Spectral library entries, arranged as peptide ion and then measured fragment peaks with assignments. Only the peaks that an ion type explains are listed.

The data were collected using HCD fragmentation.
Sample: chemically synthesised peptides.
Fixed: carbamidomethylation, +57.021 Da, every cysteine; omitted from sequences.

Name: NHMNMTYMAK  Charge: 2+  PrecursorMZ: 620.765
104.053 8 immonium M
110.071 51 immonium H
129.102 50 y1-H2O
130.085 33 y1-NH3
136.075 25 immonium Y
147.113 53 y1
200.140 21 y2-H2O
218.149 50 y2
235.082 87 b2-NH3
252.109 100 b2
349.190 29 y3
563.747 34 y9^2
612.248 37 p-NH3^2
858.388 31 y7
892.338 22 b7
989.434 68 y8
Confidence in the match: confident, 99%

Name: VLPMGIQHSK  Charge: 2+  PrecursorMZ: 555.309
110.071 3 immonium H
129.102 2 y1-H2O
130.086 1 y1-NH3
147.112 3 y1
185.164 27 a2
201.105 13 int(PM-CO)
213.159 9 b2
229.100 7 int(PM)
234.144 3 y2
286.122 2 int(PMG)
371.204 7 y3
399.204 1 int(LPMG)
400.707 4 y7^2
440.228 8 y8-H2O^2
449.233 100 y8^2
481.248 2 y4-H2O
482.238 2 y4-NH3
499.262 4 y4
505.777 4 y9^2
527.267 1 int(PMGIQ)
612.349 2 y5
651.355 2 y6-H2O
652.341 1 y6-NH3
664.324 4 int(PMGIQH)
669.367 30 y6
782.393 1 y7-H2O
800.407 19 y7
879.445 3 y8-H2O
897.459 41 y8
Confidence in the match: confident, 99%

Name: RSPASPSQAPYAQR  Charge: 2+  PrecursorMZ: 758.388
112.086 10 immonium R-NH3
157.109 15 y1-H2O
158.092 7 y1-NH3
169.097 5 int(PA)
175.119 37 y1
200.102 5 int(QA)
216.144 7 a2
227.114 23 b2-NH3
233.128 7 int(PY-CO)
244.142 15 b2
256.128 5 int(SPA)
261.122 8 int(PY)
286.151 8 y2-NH3
303.177 4 y2
332.159 9 int(APY)
357.188 8 y3-NH3
374.216 5 y3
397.201 5 b8-H2O^2
441.726 8 b9^2
460.218 5 int(QAPY)
471.265 4 a5
482.238 4 b5-NH3
490.255 4 b10^2
499.264 12 b5
617.302 12 y5-NH3
634.326 14 y5
636.823 4 y12^2
683.346 4 b7
705.363 11 y6
749.380 25 p-H2O^2
749.875 100 p-NH3^2
783.409 8 a8
794.383 4 b8-NH3
811.408 14 b8
833.427 5 y7
854.449 27 a9
865.419 7 b9-NH3
882.443 34 b9
920.451 6 y8
1017.510 29 y9
1104.532 11 y10
1142.559 8 b11
1175.592 5 y11
1185.596 10 a12
1213.586 8 b12
1272.632 45 y12
1341.651 14 b13
1359.666 25 y13
Confidence in the match: confident, 99%